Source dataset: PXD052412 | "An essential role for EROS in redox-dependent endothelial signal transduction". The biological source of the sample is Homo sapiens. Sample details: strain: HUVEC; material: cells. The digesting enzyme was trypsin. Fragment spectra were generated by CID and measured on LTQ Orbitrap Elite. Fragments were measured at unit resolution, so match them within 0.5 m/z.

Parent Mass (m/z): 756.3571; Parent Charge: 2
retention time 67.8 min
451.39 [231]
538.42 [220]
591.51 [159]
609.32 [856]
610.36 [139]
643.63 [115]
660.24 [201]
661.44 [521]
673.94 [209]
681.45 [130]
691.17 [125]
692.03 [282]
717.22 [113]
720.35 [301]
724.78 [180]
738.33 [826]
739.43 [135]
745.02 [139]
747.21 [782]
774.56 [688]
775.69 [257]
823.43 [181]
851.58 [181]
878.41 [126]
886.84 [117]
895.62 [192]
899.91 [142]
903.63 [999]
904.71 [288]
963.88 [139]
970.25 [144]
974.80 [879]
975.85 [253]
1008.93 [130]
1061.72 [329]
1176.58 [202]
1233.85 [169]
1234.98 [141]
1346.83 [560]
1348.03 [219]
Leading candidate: RFDEILEASDGIM(ox)
Assignment confidence: 0.99
Competing matches: none
Elemental formula: C64H102N16O24S
Calculated monoisotopic mass: 1510.6974 Da
Precursor error: +1.5 ppm
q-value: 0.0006
Protein's organism: Homo sapiens
Stretches of unproven order: R1-I5
Annotation:
451.39 [231] = y4
538.42 [220] = y5
591.51 [159] = ?
609.32 [856] = y6
610.36 [139] = y6 iso1
643.63 [115] = ?
660.24 [201] = ?
661.44 [521] = b5
673.94 [209] = b12²⁺
681.45 [130] = ?
691.17 [125] = ?
692.03 [282] = ?
717.22 [113] = ?
720.35 [301] = ?
724.78 [180] = ?
738.33 [826] = y7
739.43 [135] = y7 iso1
745.02 [139] = ?
747.21 [782] = precursor-H2O²⁺
774.56 [688] = b6
775.69 [257] = b6 iso1
823.43 [181] = ?
851.58 [181] = y8
878.41 [126] = ?
886.84 [117] = ?
895.62 [192] = ?
899.91 [142] = ?
903.63 [999] = b7
904.71 [288] = b7 iso1
963.88 [139] = ?
970.25 [144] = ?
974.80 [879] = b8
975.85 [253] = b8 iso1
1008.93 [130] = ?
1061.72 [329] = b9
1176.58 [202] = b10
1233.85 [169] = b11
1234.98 [141] = b11 iso1
1346.83 [560] = b12
1348.03 [219] = ?